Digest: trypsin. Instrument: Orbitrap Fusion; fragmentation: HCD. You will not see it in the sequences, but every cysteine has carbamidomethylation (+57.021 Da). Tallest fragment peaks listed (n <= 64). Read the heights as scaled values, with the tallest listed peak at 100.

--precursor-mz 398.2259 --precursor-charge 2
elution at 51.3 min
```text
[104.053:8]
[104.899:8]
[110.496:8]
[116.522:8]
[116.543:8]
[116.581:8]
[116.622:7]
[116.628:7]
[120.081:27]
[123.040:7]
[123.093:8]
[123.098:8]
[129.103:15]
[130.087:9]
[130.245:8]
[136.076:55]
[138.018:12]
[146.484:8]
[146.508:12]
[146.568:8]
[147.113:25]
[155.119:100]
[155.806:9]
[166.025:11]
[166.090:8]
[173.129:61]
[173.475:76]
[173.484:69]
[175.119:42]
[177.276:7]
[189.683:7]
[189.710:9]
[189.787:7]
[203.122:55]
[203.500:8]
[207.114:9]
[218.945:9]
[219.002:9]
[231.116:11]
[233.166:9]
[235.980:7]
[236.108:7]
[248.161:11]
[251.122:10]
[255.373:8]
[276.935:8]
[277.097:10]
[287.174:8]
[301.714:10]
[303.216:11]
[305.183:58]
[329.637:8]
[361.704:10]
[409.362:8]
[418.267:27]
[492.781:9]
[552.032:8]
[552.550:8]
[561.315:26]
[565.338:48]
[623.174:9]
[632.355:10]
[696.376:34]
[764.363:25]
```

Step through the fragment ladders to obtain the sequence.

Converting the precursor at m/z 398.2259 (2+) to neutral mass gives 794.437 Da.

The y ladder begins at 19.018 (water plus a proton) and is read from the C-terminus:
y1 147.113: +128.095 = K
y2 248.161: +101.048 = T
y3 305.183: +57.022 = G
y4 418.267: +113.084 = L/I
y5 565.338: +147.071 = F
y6 696.376: +131.038 = M
What is left from the last y ion to MH+: 99.07 = V

Match: VMFIGTK, calculated mass 794.436 Da. The steps do not tell L from I, so the letters chosen there are not shown by the ladders.

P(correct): 99%
Fragment ions: y1 = 147.113, y2 = 248.161, y3 = 305.183, y4 = 418.267, y5 = 565.338, y6 = 696.376, b2 = 231.116, y1-H2O = 129.103, y1-NH3 = 130.087, y3-H2O = 287.174, a2 = 203.122, imm(M) = 104.053, imm(F) = 120.081